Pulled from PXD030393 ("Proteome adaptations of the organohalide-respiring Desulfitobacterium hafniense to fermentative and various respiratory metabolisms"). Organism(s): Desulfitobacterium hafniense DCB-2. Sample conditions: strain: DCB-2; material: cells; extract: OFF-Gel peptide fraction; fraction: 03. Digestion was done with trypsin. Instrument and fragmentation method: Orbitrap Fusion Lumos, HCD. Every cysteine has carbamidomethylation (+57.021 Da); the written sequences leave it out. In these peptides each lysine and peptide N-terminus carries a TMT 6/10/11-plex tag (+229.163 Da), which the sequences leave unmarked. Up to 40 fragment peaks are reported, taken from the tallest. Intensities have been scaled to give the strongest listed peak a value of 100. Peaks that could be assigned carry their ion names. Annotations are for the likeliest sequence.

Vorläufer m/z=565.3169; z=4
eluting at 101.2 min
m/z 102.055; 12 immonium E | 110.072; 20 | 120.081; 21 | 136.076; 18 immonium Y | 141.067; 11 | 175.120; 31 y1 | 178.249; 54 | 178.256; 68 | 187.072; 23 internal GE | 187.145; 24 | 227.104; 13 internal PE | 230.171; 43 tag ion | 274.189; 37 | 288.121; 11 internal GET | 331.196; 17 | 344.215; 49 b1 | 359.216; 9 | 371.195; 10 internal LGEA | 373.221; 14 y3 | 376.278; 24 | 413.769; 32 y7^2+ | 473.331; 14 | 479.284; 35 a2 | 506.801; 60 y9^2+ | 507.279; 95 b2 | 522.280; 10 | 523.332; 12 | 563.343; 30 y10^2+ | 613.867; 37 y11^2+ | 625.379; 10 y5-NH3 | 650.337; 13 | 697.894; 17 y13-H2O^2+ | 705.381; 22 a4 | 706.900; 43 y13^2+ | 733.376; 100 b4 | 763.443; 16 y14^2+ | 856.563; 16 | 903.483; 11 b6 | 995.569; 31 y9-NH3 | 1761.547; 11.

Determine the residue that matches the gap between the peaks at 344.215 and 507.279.
Delta = 163.064; match: tyrosine (Y) (residue mass 163.063).

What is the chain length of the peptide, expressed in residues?
18 residues.

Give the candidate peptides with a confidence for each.
* NYPELGETLGEALIRPTR (confidence 99%)